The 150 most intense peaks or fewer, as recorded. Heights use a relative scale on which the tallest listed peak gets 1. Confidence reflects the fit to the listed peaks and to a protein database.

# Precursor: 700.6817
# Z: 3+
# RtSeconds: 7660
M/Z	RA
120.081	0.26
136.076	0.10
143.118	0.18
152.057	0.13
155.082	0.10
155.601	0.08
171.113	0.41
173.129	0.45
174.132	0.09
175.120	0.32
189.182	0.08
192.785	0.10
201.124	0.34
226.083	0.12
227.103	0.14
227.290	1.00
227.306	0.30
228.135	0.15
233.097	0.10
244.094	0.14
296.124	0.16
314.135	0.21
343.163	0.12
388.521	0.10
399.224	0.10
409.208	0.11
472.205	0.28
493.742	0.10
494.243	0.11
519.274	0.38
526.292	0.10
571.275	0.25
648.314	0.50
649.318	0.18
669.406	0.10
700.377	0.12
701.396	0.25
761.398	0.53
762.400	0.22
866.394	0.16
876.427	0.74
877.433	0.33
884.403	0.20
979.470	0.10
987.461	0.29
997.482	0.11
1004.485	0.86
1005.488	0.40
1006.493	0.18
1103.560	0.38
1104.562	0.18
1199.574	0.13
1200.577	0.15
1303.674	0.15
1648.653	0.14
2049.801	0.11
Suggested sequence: VAVDGQ(deam)PESIVQDIENMVR - 95%
Elemental formula: C88H146N24O33S; Monoisotopic mass: 2099.0205 Da; Intensity explained: 72%; Residues whose order the peaks leave open: V1-A2, V3-Q6, P7-E8, N16-V18
Peaks accounted for:
mz,ion
1004.485,y8
876.427,y7
761.398,y6
648.314,y5
173.129,SI-CO internal
171.113,b2
1005.488,y8 isotope
1103.560,y9
519.274,y4
201.124,SI internal
877.433,y7 isotope
175.120,y1
987.461,y8-NH3
472.205,DIEN internal
571.275,b6
762.400,y6 isotope
314.135,PES internal
884.403,b9
649.318,y5 isotope
1104.562,y9 isotope
143.118,a2
1006.493,y8 2nd isotope
296.124,PES-H2O internal
866.394,b9-H2O
228.135,VQ internal
1303.674,y11
227.103,Q(deam)P internal
244.094,QD internal
343.163,VQD internal
997.482,b10
494.243,y8-H2O^2 isotope
526.292,PESIV internal
493.742,y8-H2O^2
979.470,b10-H2O
174.132,SI-CO internal isotope

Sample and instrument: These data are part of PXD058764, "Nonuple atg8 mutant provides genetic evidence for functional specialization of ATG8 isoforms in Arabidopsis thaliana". The origin of the sample is Arabidopsis thaliana. Experimental condition: strain: Col-0; material: seedlings, 7-day-old; extract: streptavidin pull-down of biotinylated proteins, on-bead trypsin digest. The protease used was trypsin. These are HCD spectra acquired on Orbitrap Exploris 480.